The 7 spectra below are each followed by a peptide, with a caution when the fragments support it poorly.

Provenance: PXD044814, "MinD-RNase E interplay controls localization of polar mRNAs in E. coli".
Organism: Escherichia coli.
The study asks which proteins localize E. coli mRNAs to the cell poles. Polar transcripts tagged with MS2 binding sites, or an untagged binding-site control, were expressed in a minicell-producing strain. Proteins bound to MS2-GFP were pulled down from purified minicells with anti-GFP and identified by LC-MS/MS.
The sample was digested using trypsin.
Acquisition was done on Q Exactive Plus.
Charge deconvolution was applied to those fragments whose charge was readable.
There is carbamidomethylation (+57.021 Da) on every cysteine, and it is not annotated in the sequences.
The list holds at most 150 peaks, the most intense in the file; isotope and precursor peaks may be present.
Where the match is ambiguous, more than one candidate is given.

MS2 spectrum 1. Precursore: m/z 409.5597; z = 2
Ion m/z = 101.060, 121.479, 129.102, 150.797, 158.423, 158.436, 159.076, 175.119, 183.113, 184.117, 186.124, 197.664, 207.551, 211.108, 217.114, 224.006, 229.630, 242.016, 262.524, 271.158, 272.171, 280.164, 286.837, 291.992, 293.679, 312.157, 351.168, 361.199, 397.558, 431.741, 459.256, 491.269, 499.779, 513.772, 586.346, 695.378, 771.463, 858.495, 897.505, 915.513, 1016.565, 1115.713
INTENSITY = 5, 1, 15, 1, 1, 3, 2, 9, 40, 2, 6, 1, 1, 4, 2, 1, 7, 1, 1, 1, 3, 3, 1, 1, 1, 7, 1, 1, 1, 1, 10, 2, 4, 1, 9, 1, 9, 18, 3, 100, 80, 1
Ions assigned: none
Best candidate: unidentified

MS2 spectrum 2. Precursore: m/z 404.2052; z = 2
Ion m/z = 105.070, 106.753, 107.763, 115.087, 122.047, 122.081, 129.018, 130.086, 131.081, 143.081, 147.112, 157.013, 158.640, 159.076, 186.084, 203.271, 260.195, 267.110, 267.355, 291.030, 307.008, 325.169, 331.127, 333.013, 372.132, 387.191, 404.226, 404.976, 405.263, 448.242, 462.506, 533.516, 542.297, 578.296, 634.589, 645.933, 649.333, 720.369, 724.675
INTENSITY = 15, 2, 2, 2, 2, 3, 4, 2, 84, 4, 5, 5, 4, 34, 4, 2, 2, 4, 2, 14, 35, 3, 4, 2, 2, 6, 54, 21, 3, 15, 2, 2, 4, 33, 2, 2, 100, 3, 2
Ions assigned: int(AA-CO) at 115.09; y1-NH3 at 130.09; a2 at 131.08; int(AA) at 143.08; y1 at 147.11; b2 at 159.08; y2 at 260.20; y6(2+) at 325.17; y5 at 578.30; y6 at 649.33; y7 at 720.37
Best candidate: SAAGCTIK
Confidence: 0.80
Other contenders: none

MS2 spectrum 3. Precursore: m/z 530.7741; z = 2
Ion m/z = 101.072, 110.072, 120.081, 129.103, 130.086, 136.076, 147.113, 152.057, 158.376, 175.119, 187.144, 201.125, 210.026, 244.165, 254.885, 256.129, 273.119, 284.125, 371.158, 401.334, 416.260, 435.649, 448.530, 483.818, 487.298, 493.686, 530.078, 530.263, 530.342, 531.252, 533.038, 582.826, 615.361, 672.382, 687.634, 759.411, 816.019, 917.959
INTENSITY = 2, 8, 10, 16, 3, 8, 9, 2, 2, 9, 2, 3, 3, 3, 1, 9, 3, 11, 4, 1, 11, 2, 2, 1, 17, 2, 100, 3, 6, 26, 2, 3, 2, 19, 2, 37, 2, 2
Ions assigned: none
Best candidate: unidentified

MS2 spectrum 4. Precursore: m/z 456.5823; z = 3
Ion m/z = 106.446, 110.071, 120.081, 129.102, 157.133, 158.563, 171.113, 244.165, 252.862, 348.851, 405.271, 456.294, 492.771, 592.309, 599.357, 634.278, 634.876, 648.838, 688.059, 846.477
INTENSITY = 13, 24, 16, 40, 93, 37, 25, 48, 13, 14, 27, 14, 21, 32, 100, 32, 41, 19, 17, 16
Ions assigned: none
Best candidate: unknown

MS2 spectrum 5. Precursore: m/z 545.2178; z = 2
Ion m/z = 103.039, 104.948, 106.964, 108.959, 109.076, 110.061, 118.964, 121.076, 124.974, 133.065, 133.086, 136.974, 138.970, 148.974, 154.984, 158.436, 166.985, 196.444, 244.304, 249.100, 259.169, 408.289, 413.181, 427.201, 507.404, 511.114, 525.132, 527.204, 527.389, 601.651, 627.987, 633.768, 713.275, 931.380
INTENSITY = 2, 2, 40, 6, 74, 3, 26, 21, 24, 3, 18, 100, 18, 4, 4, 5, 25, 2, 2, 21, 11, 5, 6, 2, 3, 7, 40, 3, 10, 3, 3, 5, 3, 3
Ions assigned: none
Best candidate: no peptide assigned

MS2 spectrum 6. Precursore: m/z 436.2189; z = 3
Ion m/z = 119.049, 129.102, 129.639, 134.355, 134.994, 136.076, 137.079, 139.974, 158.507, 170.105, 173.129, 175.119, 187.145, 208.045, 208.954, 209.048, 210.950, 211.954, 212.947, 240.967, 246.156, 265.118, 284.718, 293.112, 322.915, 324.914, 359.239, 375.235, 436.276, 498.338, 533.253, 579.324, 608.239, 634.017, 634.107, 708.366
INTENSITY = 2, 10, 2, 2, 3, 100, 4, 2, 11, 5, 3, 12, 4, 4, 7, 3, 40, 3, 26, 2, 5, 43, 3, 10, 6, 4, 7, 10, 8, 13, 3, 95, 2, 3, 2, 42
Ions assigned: none
Best candidate: no confident match

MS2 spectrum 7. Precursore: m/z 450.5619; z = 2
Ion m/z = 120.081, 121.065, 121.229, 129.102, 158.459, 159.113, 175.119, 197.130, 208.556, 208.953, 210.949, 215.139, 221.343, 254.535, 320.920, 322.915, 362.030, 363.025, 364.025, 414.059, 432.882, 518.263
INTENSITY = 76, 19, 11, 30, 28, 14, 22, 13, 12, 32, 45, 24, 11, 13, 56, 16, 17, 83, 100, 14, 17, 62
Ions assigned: none
Best candidate: not identified